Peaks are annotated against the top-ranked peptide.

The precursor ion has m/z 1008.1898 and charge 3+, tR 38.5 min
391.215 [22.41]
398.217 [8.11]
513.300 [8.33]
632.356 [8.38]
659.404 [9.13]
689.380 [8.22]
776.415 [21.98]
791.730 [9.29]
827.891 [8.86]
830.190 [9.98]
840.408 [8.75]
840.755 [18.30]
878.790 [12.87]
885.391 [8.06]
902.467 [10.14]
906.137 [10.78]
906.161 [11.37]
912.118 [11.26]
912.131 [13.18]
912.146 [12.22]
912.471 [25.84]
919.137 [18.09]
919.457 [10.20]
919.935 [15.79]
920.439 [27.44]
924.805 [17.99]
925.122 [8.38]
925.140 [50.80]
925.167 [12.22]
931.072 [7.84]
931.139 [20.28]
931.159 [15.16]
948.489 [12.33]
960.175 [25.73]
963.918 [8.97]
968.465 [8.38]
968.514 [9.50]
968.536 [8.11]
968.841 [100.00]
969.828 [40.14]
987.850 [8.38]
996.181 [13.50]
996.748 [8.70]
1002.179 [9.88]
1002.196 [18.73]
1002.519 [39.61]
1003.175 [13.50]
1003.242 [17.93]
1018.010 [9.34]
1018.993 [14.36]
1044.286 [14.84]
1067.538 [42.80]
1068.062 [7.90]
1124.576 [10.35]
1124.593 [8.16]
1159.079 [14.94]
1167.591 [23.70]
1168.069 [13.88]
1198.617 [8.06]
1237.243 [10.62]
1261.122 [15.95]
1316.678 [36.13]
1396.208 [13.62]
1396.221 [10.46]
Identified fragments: {"b3": 391.215, "b5": 632.356, "b6": 689.380, "parent-H2O+++": 1002.179, "parent-NH3+++": 1002.519, "y18-NH3++": 1159.079, "y18++": 1167.591, "b21++": 1316.678}
Top hit: YRALQGALMIYFYREEPRFQVPFQ
Estimated probability: 0.50
Could also be: SERERRRDRDRDRDREHKRGERG - 0.10
Observed mass: 3021.548 Da

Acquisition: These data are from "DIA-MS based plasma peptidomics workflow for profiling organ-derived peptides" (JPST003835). The sample derives from Mus musculus. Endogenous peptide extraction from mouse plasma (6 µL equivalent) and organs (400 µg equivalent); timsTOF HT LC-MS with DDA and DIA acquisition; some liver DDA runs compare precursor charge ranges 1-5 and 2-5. Recorded for this sample: material: liver; extract: endogenous peptide extract. Data were acquired on peptides that had not been treated with a protease. The instrument in this experiment was timsTOF HT.